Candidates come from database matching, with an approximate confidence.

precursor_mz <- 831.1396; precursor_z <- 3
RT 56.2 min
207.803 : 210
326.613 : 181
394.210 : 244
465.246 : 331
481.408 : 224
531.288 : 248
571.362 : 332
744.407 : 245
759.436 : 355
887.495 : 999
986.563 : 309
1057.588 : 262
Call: QFAAIVNPPQAAILAVGASTPTVVR 90%
Molecular formula: C113H187N31O32; Calculated mass: 2490.3958 Da; Precursor error: +0.5 ppm; Share of listed intensity explained: 84%; Bond coverage: 7 of 24; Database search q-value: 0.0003; Taxon: Chlamydomonas reinhardtii; Order taken from the database: Q1-I5, V6-N7, P8-L14, G17-A18, S19-T20, P21-R25
Identified fragments: y_5 at 571.362, y_7 at 759.436, y_9 at 887.495, y_10 at 986.563, y_11 at 1057.588, b_5 at 531.288, b_7 at 744.407, int PPQA at 394.210, int PPQAA at 465.246

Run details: Origin (species): Chlamydomonas reinhardtii. Enzyme: trypsin. What were the spectra measured on? Q Exactive.